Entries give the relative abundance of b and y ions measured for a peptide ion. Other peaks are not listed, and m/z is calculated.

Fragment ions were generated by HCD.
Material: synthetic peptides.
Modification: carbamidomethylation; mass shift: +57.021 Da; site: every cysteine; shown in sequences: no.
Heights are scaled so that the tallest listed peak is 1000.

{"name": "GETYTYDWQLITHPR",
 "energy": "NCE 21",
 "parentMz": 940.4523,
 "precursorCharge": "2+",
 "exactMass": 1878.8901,
 "mz": [175.119,272.172,288.119,409.231,510.278,552.230,623.362,664.841,736.446,796.896,830.320,847.420,864.505,1016.400,1050.584,1165.611,1328.675,1370.626,1429.722,1608.733],
 "relInt": [76,1000,97,557,588,149,244,118,235,191,176,423,219,79,564,354,237,207,217,205],
 "ann": ["y1","y2","b3","y3","y4","b5","y5","y10++","y6","y12++","b7","y13++","y7","b8","y8","y9","y10","b11","y11","b13"]}

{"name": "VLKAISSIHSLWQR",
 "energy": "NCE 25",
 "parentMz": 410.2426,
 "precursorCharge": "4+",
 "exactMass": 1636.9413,
 "mz": [175.119,213.160,303.178,413.720,470.262,475.937,489.257,513.632,513.778,557.294,575.353,602.341,613.836,649.354,689.373,713.402,826.432],
 "relInt": [91,75,75,343,226,322,325,697,205,731,65,72,194,1000,552,51,182],
 "ann": ["y1","b2","y2","y6++","y7++","y12+++","y3","y13+++","y8++","y9++","b11++","y4","y10++","y11++","y5","y12++","y6"]}

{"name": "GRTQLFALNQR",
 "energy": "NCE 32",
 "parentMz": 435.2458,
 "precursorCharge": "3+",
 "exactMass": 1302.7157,
 "mz": [158.092,175.119,214.130,222.122,265.656,278.664,301.174,303.178,315.178,352.198,417.220,443.236,530.305,556.320,565.309,601.342,703.389,748.410,774.426,861.494],
 "relInt": [41,269,39,17,18,35,8,102,89,15,569,636,644,658,6,1000,171,271,142,9],
 "ann": ["b3++","y1","b2","b4++","y4++","b5++","y5++","y2","b3","b6++","y3","b4","y4","b5","b10++","y5","b6","y6","b7","y7"]}

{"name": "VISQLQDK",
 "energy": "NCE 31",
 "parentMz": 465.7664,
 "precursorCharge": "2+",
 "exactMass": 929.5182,
 "mz": [147.113,213.160,262.140,300.192,316.174,359.690,390.198,416.232,428.250,503.282,541.334,631.341,718.373,831.457],
 "relInt": [29,178,42,14,3,12,71,14,3,135,4,46,1000,120],
 "ann": ["y1","b2","y2","b3","y5++","y6++","y3","y7++","b4","y4","b5","y5","y6","y7"]}

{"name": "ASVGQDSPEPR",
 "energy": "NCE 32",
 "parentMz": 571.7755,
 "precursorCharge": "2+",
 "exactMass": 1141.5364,
 "mz": [159.076,175.119,258.145,272.172,293.153,315.166,401.214,414.696,443.207,492.741,498.267,536.257,558.252,585.299,645.284,700.326,828.385,871.379,885.406,984.474,1071.506],
 "relInt": [100,22,24,323,7,57,22,36,38,69,323,15,16,442,12,456,177,11,1000,102,9],
 "ann": ["b2","y1","b3","y2","y5++","b4","y3","y7++","y8++","y9++","y4","y10++","b6","y5","b7","y6","y7","b9","y8","y9","y10"]}

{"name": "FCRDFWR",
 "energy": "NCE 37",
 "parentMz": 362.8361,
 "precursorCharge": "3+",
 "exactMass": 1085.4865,
 "mz": [175.119,290.121,308.106,361.198,390.201,464.207,470.216,508.267,579.234,623.294],
 "relInt": [1000,12,23,451,112,19,500,607,372,464],
 "ann": ["y1","b4++","b2","y2","y5++","b3","y6++","y3","b4","y4"]}